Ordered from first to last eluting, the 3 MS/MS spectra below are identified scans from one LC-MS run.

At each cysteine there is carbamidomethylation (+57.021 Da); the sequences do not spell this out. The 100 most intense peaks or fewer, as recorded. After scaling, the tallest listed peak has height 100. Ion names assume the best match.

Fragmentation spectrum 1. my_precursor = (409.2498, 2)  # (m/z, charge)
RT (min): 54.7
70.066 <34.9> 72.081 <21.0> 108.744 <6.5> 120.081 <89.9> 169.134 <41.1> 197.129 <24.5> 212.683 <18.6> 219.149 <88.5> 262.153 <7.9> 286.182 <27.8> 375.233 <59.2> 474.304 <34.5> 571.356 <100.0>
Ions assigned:
P immonium	70.07
V immonium	72.08
F immonium	120.08
VP-CO internal	169.13
VP internal	197.13
a2	219.15
y2	262.15
y5++	286.18
y3	375.23
y4	474.30
y5	571.36
Putative peptide: FVPVLSR [99%]
Calculated mass: 816.4858 Da

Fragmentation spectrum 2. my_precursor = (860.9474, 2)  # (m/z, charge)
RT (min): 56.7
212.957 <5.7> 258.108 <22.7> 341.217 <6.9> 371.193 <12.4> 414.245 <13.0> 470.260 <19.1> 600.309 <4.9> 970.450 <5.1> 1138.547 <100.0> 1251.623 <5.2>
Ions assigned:
QE internal	258.11
b3	341.22
QEI internal	371.19
y4	414.25
b4	470.26
y6	600.31
y10	970.45
y12	1138.55
y13	1251.62
Putative peptide: LVQEIPAPTGDADAPAR [90%]
Calculated mass: 1719.8792 Da
Protein: Elongation factor 4 (lepA, A0AAJ5VDQ4)

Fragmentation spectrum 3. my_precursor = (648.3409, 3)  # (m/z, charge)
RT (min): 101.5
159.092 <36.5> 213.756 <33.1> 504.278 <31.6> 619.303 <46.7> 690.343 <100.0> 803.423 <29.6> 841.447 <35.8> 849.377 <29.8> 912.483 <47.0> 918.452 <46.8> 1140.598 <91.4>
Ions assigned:
y4	504.28
y5	619.30
y6	690.34
y7	803.42
b7	841.45
b8	912.48
y8	918.45
b10	1140.60
Putative peptide: VLDRLDEALDLADETVR [90%]
Calculated mass: 1942.0007 Da
Protein: Uncharacterized protein (NMQ05_03870, A0ACD4B8X1)

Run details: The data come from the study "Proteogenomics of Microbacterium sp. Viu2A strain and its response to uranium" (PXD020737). The sample comes from Microbacterium sp. Proteins separated briefly by SDS-PAGE, excised as polyacrylamide bands, trypsin-digested; peptides analysed by nanoLC-MS/MS on a Q Exactive HF with a 180-min gradient. Experimental condition: strain: Viu2A. The protein sample was treated with trypsin for digestion. These spectra were measured on Q Exactive HF.